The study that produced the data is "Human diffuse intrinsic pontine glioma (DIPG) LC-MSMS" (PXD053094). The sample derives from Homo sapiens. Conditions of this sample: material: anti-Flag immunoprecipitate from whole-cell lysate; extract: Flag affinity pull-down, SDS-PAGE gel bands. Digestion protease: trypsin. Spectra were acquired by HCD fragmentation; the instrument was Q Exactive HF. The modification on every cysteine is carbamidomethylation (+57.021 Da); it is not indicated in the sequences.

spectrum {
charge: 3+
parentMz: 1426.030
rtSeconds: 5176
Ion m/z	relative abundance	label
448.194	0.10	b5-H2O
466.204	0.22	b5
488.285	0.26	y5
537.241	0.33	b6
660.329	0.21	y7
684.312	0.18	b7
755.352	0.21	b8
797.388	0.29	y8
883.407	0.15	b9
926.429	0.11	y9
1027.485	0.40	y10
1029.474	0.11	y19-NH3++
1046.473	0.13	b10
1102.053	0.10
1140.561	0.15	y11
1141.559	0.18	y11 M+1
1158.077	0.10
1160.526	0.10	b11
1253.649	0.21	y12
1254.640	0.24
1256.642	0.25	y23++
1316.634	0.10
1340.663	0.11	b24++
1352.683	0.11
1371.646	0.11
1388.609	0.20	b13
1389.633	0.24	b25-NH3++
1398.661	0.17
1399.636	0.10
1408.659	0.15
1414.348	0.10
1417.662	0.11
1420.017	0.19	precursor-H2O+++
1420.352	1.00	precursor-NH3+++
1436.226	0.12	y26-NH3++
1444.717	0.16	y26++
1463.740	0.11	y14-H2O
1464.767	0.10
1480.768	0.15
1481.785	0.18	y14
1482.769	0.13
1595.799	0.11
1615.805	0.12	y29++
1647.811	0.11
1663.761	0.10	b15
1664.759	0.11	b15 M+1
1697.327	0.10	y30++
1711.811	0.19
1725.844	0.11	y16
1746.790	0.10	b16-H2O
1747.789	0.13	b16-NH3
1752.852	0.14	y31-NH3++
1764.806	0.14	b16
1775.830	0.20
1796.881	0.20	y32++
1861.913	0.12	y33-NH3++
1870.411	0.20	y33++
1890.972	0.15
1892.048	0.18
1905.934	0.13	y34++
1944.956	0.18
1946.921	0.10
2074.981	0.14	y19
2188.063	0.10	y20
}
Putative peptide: EGAAHAFAQYNLDQFTPVKIEGYEDQ[Deamidated]VLITEHGDLGNGK
Confidence in the match: 30%
Alternatives: none of these (confidence 70%)